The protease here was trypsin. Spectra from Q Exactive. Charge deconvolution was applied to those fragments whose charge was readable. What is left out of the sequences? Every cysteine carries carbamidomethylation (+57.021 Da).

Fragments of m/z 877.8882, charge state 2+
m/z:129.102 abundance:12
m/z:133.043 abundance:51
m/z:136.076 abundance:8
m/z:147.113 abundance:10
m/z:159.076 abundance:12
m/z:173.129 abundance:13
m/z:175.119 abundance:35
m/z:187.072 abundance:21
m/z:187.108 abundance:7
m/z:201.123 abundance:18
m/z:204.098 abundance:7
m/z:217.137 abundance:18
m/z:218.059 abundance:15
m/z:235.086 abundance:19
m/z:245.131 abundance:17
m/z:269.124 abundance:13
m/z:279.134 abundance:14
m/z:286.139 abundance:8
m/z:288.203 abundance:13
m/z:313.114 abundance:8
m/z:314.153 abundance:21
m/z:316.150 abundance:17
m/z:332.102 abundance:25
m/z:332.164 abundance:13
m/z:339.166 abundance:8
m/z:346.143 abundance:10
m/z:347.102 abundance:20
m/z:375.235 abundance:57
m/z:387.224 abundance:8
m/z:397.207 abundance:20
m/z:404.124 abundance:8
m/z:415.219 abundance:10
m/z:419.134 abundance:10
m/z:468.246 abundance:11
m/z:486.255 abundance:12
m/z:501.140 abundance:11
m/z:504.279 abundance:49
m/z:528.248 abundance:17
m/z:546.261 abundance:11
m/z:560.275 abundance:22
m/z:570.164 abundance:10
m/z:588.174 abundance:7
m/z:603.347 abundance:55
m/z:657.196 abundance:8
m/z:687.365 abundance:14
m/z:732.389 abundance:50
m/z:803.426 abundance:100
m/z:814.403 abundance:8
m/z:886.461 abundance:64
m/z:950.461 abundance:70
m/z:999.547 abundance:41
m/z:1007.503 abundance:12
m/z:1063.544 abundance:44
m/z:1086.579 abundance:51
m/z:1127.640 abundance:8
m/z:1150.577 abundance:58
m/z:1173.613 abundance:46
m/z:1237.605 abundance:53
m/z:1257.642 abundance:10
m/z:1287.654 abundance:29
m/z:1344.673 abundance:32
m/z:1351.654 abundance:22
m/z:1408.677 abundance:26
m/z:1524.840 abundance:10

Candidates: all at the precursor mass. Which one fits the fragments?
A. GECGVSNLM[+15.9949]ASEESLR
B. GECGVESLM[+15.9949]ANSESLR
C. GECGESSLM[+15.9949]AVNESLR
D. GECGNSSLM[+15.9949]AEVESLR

D (GECGNSSLM[+15.9949]AEVESLR). Matched b and y ion counts: 9 for A, 9 for B, 9 for C and 16 for D.

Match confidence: confident
Fragment ions: 133.043: imm(C(cam)), 159.076: a2, 173.129: int. SL-CO, 175.119: y1, 187.072: b2, 201.123: int. SL, 218.059: int. CG, 288.203: y2, 316.150: int. VES, 332.102: int. CGN, 332.164: int. LM[+15.9949]A, 347.102: b3, 375.235: y3, 404.124: b4, 419.134: int. CGNS, 501.140: b5-NH3, 504.279: y4, 588.174: b6-NH3, 603.347: y5, 732.389: y6, 803.426: y7, 886.461: y8-CH4SO, 950.461: y8, 999.547: y9-CH4SO, 1063.544: y9, 1086.579: y10-CH4SO, 1150.577: y10, 1173.613: y11-CH4SO, 1237.605: y11, 1287.654: y12-CH4SO, 1344.673: y13-CH4SO, 1351.654: y12, 1408.677: y13